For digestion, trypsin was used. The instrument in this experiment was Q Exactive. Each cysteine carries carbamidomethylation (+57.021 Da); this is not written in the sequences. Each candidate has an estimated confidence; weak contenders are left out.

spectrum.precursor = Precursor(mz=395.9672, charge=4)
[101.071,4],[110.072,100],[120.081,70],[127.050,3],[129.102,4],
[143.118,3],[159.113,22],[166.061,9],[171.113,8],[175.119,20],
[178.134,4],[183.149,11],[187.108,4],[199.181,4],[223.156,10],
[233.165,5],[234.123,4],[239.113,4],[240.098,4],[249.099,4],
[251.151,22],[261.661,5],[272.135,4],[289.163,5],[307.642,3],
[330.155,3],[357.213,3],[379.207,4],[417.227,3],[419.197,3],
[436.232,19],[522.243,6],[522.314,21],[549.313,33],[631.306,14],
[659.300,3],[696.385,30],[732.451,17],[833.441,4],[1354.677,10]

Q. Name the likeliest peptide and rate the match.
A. ILHQQQHFLFNR (high, 99%)

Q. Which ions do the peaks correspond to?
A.
101.071,Q immonium
110.072,H immonium
120.081,F immonium
175.119,y1
199.181,a2
223.156,internal LH-28
251.151,internal LH
272.135,y2-17
289.163,y2
379.207,internal LHQ
417.227,y6(2+)
436.232,y3
522.243,internal HQQQ
549.313,y4
696.385,y5
833.441,y6
1354.677,y10